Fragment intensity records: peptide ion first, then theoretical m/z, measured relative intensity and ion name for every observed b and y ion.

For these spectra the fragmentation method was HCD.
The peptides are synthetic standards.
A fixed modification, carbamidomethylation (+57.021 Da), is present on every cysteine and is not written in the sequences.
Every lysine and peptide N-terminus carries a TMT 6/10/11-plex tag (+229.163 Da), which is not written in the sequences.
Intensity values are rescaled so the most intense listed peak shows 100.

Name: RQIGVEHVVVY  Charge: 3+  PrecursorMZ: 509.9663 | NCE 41
(182.08 7) y1
(281.15 3) y2
(342.72 4) b4++
(386.27 2) b1
(392.26 7) b5++
(456.78 100) b6++
(525.31 64) b7++
(574.84 4) b8++
(684.44 3) b4
(783.50 6) b5
(912.55 42) b6
(1049.61 2) b7

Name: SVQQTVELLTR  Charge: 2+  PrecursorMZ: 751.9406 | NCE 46
(175.12 93) y1
(276.17 21) y2
(317.20 100) b1
(389.25 11) y3
(416.27 64) b2
(502.33 44) y4
(544.33 79) b3
(631.38 9) y5
(672.39 50) b4
(730.45 11) y6
(773.44 46) b5
(831.49 8) y7
(872.50 16) b6
(959.55 5) y8
(1001.55 25) b7
(1087.61 5) y9
(1114.63 2) b8
(1186.68 4) y10

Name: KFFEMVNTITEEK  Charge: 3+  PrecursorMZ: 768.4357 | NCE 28
(294.22 3) b1++
(367.75 5) b2++
(368.21 2) y4++
(376.28 22) y1
(441.29 9) b3++
(505.32 34) y2
(505.81 53) b4++
(571.33 69) b5++
(587.43 4) b1
(620.86 59) b6++
(634.36 29) y3
(677.88 71) b7++
(728.41 68) b8++
(735.41 100) y4
(784.95 17) b9++
(835.47 9) b10++
(848.49 28) y5
(881.56 2) b3
(899.99 4) b11++
(949.54 16) y6
(964.52 4) b12++
(1010.61 9) b4
(1063.58 23) y7
(1141.65 10) b5
(1162.65 5) y8
(1240.72 7) b6
(1293.69 3) y9
(1354.76 4) b7
(1422.73 2) y10
(1455.81 2) b8

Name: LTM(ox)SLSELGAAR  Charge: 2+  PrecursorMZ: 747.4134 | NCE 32
(175.12 67) y1
(343.25 100) b1
(444.30 33) b2
(487.30 67) y5
(1007.53 33) b7

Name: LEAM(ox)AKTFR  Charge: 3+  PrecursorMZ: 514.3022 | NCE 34
(175.12 100) y1
(322.19 18) y2
(343.25 23) b1
(390.75 10) y4++
(423.24 7) y3
(426.27 29) y5++
(472.30 53) b2
(535.30 23) y7++
(543.33 38) b3
(559.84 37) b6++
(599.83 12) y8++
(610.36 25) b7++
(683.89 29) b8++
(690.37 8) b4

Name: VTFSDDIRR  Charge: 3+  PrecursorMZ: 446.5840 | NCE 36
(166.11 2) y2++
(175.12 36) y1
(222.66 100) y3++
(280.17 24) y4++
(329.24 18) b1
(331.22 3) y2
(337.68 1) y5++
(381.20 1) y6++
(430.29 28) b2
(444.30 4) y3
(454.73 3) y7++
(505.26 11) y8++
(559.33 5) y4
(577.35 8) b3
(582.32 3) b8++
(664.39 4) b4
(761.39 2) y6
(779.41 11) b5
(894.44 20) b6
(1009.51 2) y8

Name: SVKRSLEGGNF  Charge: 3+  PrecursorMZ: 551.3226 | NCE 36
(166.09 62) y1
(280.13 9) y2
(317.20 7) b1
(387.27 15) b3++
(416.27 6) b2
(465.32 9) b4++
(508.83 6) b5++
(565.38 6) b6++
(618.85 7) y9++
(629.90 26) b7++
(658.41 20) b8++
(668.38 7) y10++
(686.92 50) b9++
(743.94 100) b10++

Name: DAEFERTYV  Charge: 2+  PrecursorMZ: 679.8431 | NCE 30
(118.09 4) y1
(281.15 30) y2
(345.20 85) b1
(382.20 4) y3
(416.23 15) b2
(489.25 100) b6++
(538.30 39) y4
(539.77 31) b7++
(545.28 61) b3
(621.30 50) b8++
(667.34 7) y5
(692.35 39) b4
(814.41 22) y6
(821.39 34) b5
(943.45 7) y7
(1014.49 40) y8

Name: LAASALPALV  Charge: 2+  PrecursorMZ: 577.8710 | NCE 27
(231.17 18) y2
(399.26 40) y4
(485.33 1) b3
(512.34 1) y5
(572.36 2) b4
(643.40 30) b5
(756.48 100) b6
(924.57 33) b8
(1037.66 1) b9

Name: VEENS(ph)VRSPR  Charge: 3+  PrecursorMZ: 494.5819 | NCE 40
(175.12 100) y1
(258.16 17) y4++
(272.17 31) y2
(307.69 52) y5++
(329.24 36) b1
(359.20 57) y3
(458.28 70) b2
(515.30 5) y4
(587.32 51) b3
(701.37 34) b4

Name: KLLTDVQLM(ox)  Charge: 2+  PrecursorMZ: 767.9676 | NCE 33
(166.05 17) y1
(279.14 20) y2
(407.20 2) y3
(457.83 4) b4++
(515.34 67) b5++
(564.87 28) b6++
(587.43 5) b1
(628.90 100) b7++
(685.44 25) b8++
(700.51 3) b2
(813.60 3) b3
(914.64 1) b4
(1029.67 12) b5
(1128.74 7) b6
(1256.80 7) b7
(1369.88 1) b8